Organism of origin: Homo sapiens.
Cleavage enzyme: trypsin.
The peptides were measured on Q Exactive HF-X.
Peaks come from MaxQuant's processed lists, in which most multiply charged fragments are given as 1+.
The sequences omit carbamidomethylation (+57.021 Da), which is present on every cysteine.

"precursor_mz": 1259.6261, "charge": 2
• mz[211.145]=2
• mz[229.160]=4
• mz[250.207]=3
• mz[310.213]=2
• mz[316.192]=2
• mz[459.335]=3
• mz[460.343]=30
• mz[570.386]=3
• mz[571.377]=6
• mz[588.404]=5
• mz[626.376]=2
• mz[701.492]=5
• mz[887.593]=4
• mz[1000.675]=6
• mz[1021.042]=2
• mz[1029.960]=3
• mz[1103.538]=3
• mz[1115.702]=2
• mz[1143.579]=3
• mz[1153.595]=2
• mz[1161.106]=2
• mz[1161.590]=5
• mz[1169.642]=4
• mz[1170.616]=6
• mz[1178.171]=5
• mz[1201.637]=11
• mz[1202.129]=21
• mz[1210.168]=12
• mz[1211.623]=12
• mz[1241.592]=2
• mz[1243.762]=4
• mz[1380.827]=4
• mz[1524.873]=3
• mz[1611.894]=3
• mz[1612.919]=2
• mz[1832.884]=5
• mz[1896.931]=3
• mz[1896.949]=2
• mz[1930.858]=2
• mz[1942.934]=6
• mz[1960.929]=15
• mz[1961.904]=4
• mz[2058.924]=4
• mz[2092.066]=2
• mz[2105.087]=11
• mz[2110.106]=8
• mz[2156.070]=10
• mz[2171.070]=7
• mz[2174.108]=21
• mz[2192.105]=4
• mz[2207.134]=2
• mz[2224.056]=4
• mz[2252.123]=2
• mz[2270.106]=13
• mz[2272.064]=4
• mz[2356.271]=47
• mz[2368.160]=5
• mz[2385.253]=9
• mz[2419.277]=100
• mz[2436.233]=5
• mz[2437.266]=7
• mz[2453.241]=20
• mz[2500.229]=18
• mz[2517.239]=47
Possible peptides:
1) NK[Label:2H(4)]S[Phospho]TSSAM[Oxidation]SGSHQDLSVIQPIVK[Label:2H(4)], probability 80%
2) NK[Label:2H(4)]ST[Phospho]SSAM[Oxidation]SGSHQDLSVIQPIVK[Label:2H(4)], probability 5%
The peaks do not settle the modification site.
Taxon: Homo sapiens
Fragment ions (top candidate):
460.343 → y4
2174.108 → y21-H3PO4
1960.929 → b19-H3PO4
2105.087 → y20
2171.070 → b21-H3PO4
1000.675 → y9
571.377 → y5-NH3
701.492 → y6
1832.884 → b18-H3PO4
588.404 → y5
2368.160 → b22
2272.064 → y21
887.593 → y8
2058.924 → b19
1380.827 → y12
1243.762 → y11
229.160 → b2-H2O
250.207 → y2
1524.873 → y14
1029.960 → b19++
1611.894 → y15
316.192 → b3-H3PO4
310.213 → int PIV
1115.702 → y10
1930.858 → b18